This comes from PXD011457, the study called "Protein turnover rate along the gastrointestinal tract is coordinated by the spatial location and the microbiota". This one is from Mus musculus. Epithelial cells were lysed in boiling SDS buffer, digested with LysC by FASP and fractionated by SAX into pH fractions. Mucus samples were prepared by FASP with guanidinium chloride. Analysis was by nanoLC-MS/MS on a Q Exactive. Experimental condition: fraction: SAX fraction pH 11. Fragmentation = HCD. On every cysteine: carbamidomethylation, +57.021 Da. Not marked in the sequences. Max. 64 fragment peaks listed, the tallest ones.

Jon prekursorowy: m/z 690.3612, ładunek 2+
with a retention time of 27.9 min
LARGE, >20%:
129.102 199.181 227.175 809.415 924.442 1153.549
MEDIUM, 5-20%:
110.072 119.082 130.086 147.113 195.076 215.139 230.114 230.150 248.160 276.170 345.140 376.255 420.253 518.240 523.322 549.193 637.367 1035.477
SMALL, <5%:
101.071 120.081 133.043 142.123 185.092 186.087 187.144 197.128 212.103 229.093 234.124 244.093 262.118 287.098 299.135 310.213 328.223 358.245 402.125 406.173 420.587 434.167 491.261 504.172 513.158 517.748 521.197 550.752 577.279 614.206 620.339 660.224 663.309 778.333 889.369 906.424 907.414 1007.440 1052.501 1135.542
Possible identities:
1. IITQDGDNFKTK	0.99
Modifications: none; Molecular formula: C60H98N16O21; Precursor error: -1.0 ppm; Share of listed intensity explained: 81%; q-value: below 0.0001; From protein: Retinol-binding protein 2 (Rbp2, Q08652); Protein positions: 42-53; Organism: Mus musculus; Observed mass: 1378.708 Da; Stretches of unproven order: G6-D7
Fragment annotation:
101.071  Q immonium
120.081  F immonium
129.102  y1-H2O
130.086  y1-NH3
147.113  y1
187.144  int(IT-CO)
197.128  int(IT-H2O)
199.181  a2
212.103  int(TQ-H2O)
215.139  int(IT)
227.175  b2
230.114  int(TQ)
230.150  y2-H2O
234.124  int(NF-CO)
244.093  int(QD)
248.160  y2
262.118  int(NF)
276.170  int(FK)
287.098  int(GDN)
310.213  b3-H2O
328.223  b3
345.140  int(TQD)
358.245  y3-H2O
376.255  y3
402.125  int(DGDN)
434.167  int(GDNF)
491.261  int(NFKT)
517.748  y9-H2O²⁺
518.240  y9-NH3²⁺
523.322  y4
577.279  y10²⁺
620.339  y5-NH3
637.367  y5
809.415  y7
906.424  y8-H2O
907.414  y8-NH3
924.442  y8
1035.477  y9-NH3
1052.501  y9
1135.542  y10-H2O
1153.549  y10